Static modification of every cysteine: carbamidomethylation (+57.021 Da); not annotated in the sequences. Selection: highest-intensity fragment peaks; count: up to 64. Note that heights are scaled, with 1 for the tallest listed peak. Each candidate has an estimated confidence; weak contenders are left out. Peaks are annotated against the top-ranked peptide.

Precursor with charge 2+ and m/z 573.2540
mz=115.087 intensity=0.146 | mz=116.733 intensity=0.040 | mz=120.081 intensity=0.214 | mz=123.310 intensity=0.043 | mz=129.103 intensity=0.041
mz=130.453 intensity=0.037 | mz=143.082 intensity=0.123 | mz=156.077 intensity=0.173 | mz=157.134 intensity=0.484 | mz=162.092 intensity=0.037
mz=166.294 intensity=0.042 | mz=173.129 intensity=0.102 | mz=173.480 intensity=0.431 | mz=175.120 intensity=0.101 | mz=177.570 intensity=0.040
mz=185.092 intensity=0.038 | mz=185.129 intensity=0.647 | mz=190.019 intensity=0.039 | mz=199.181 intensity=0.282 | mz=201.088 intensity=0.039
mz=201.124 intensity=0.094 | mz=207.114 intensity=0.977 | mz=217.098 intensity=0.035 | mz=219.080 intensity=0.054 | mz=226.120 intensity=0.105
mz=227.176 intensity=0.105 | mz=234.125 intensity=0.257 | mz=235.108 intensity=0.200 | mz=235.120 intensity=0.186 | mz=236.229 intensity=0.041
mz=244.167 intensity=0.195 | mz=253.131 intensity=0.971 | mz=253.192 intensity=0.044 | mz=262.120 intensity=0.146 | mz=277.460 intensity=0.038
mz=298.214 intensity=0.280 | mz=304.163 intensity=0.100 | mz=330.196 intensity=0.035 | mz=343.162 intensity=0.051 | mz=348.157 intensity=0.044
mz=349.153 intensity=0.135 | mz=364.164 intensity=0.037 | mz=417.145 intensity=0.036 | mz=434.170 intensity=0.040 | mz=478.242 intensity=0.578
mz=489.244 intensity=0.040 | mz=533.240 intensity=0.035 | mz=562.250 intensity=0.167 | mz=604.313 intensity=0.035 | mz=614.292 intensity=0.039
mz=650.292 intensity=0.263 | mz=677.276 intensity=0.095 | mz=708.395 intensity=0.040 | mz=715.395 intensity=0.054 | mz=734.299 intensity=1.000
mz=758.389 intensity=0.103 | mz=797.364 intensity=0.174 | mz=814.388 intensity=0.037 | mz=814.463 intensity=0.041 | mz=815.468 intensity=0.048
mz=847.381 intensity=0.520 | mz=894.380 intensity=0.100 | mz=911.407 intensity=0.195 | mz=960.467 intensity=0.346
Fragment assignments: 156.077 (y1 +H), 253.131 (y2 +P), 478.242 (y4 +PQ), 650.292 (y6 +GD), 797.364 (y7 +F), 911.407 (y8 +N), 235.108 (b2 +SF), 349.153 (b3 +N), 235.120 (y2-H2O), 364.164 (y3-NH3), 894.380 (y8-NH3), 217.098 (b2-H2O), 207.114 (a2), 434.170 (internal NFGD), 120.081 (Imm-F)
Possible sequences:
1) SFNFGDPQPH, secure
Modifications: none; Formula: C52H68N14O16; Calculated mass: 1144.4938 Da; Error: -0.3 ppm; Explained intensity: 38%; Backbone bonds with an ion: 6 of 9; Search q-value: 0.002; From protein: Reductase, iron-sulfur binding subunit, putative (DVU_1287, Q72CJ6); Residues: 172-181; Stretches of unproven order: S1-F2, G5-D6, P7-Q8

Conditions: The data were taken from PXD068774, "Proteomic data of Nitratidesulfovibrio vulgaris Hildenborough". The sample was sourced from Nitratidesulfovibrio vulgaris str. Hildenborough. Sample details: strain: Hildenborough DSM 644; material: whole cell pellet; treatment: no sulfamethoxazole; dose: 0 µM; medium: hydrogen, acetate, sulfate; time: day 31, late stationary phase; extract: tryptic digest of crude extract. Enzyme used for proteolysis: trypsin. For these measurements the instrument was Orbitrap Fusion and fragmentation was done by HCD.